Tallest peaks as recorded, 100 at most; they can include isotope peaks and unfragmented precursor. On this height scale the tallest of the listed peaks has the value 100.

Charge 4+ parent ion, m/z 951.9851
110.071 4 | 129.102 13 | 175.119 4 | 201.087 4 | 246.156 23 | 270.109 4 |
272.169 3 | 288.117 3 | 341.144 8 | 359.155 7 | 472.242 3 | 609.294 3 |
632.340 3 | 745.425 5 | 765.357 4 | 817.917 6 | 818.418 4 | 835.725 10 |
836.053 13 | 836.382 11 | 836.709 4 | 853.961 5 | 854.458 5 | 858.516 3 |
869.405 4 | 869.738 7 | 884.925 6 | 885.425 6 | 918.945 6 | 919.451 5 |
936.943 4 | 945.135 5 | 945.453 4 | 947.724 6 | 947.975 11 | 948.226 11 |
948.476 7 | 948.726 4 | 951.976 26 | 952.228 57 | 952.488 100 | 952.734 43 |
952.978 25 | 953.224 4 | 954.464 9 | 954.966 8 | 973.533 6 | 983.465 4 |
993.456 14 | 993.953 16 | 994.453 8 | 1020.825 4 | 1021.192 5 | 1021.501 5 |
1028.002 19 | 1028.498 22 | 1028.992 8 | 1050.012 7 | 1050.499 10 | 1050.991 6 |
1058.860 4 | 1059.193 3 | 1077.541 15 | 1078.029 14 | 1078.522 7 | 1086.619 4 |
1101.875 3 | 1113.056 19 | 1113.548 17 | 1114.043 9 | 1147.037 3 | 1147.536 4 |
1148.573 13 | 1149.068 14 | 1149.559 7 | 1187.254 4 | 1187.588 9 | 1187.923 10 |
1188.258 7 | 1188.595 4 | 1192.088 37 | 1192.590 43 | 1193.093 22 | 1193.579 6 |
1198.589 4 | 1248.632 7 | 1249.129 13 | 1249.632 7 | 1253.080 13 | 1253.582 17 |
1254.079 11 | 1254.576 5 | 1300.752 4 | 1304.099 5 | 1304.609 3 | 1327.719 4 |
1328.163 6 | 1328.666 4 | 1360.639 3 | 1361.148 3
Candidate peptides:
#1 KFNLEIIDILTPDGHINCPEVPELHGMDRFDAR	90%
Elemental formula: C168H262N46O51S2; Calculated mass: 3803.8764 Da; Explained intensity: 37%; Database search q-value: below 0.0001; Protein: Valine--tRNA ligase (valS, B2UMS7)
Peak annotations: 110.07 Imm-H, 175.12 y1, 246.16 y2, 270.11 int. PDG, 609.29 y10++, 632.34 b5, 745.43 b6, 835.73 y22+++, 836.05 y22+++ iso1, 836.38 y22+++ iso2, 853.96 b15++, 854.46 b15++ iso1, 858.52 b7, 869.41 y23+++, 869.74 y23+++ iso1, 884.93 y15++, 885.43 y15++ iso1, 947.72 prec-NH3++++, 947.98 prec-NH3++++ iso1, 948.23 prec-NH3++++ iso2, 948.48 prec-NH3++++ iso3, 951.98 prec++++, 952.23 prec++++ iso1, 973.53 b8, 993.46 y17++, 993.95 y17++ iso1, 994.45 y17++ iso2, 1020.83 y27+++, 1050.01 y18++, 1086.62 b9, 1147.04 y20++, 1147.54 y20++ iso1, 1187.25 b31+++, 1187.59 b31+++ iso1, 1187.92 b31+++ iso2, 1188.26 b31+++ iso3, 1253.08 y22++, 1253.58 y22++ iso1, 1254.08 y22++ iso2, 1254.58 y22++ iso3, 1300.75 b11

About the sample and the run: This one is from Akkermansia muciniphila ATCC BAA-835. Sample conditions: strain: MucT (ATCC BAA-835); material: cells; medium: basal medium; treatment: vehicle control; time: 21 h. Digestion protease: trypsin. Spectra were recorded on Orbitrap Exploris 480 using HCD fragmentation.